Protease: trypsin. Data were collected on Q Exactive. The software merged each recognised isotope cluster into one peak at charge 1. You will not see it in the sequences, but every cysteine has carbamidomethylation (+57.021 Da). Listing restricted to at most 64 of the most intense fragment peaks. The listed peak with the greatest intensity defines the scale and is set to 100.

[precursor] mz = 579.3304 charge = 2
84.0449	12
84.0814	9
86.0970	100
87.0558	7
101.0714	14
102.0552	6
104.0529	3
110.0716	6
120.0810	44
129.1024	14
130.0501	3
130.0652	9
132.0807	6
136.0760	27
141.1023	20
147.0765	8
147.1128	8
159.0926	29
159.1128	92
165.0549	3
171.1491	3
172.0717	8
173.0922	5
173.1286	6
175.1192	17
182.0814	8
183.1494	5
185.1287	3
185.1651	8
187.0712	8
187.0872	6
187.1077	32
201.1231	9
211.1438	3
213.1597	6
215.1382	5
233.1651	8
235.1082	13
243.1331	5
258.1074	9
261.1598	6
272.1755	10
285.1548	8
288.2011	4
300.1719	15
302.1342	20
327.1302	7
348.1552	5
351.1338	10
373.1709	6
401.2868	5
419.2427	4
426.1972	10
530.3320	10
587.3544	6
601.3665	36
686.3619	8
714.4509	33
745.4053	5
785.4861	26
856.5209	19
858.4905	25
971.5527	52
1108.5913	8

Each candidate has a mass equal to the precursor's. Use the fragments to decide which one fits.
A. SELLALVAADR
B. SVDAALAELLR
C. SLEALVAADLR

Candidate B, SVDAALAELLR. b and y ions with a match: 1 for A, 12 for B and 3 for C.

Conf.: 99%
Marked peaks: {"immonium L/I": 86.0970, "a2": 159.1128, "y9": 971.5527, "y5": 601.3665, "y6": 714.4509, "b2": 187.1077, "y7": 785.4861, "b3": 302.1342, "y8": 856.5209, "y1": 175.1192, "immonium E-18": 84.0449, "b5-18": 426.1972, "y4": 530.3320, "int. DAA": 258.1074, "int. DA": 187.0712, "immonium E": 102.0552, "b4": 373.1709, "y3": 401.2868, "int. EL-28": 215.1382, "int. EL": 243.1331, "y2": 288.2011, "int. AL": 185.1287}